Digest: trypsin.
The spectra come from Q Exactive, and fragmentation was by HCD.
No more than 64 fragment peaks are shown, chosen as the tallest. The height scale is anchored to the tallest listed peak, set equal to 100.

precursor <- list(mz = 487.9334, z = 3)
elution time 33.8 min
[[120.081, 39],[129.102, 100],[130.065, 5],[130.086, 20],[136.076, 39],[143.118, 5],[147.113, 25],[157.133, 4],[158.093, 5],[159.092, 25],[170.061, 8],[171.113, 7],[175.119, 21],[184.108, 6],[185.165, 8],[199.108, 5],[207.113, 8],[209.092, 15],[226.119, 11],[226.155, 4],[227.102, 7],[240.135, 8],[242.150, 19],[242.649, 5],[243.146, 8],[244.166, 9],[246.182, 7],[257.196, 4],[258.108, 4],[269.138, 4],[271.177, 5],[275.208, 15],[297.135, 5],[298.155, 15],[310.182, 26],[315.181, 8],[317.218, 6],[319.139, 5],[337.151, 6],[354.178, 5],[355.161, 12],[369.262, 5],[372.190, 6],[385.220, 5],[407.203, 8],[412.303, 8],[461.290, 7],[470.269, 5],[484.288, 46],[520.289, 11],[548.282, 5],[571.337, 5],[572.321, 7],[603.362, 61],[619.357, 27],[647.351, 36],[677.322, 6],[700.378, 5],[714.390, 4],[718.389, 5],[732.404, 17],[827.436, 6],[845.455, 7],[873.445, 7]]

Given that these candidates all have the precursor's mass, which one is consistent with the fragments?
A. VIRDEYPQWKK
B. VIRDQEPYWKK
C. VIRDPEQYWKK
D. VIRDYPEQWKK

D, peptide VIRDYPEQWKK. Match counts for b and y ions: 7 for A, 6 for B, 6 for C and 9 for D.

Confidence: 0.99
Peak identities:
  147.113 y1
  275.208 y2
  461.290 y3
  718.389 y5
  369.262 b3
  484.288 b4
  242.649 b4 2+
  647.351 b5
  873.445 b7
  129.102 y1-H2O
  130.086 y1-NH3
  257.196 y2-H2O
  571.337 y4-H2O
  572.321 y4-NH3
  700.378 y5-H2O
  185.165 a2
  619.357 a5
  845.455 a7
  337.151 int. PEQ-H2O
  355.161 int. PEQ
  385.220 int. IRD
  548.282 int. IRDY
  136.076 Y immonium
  159.092 W immonium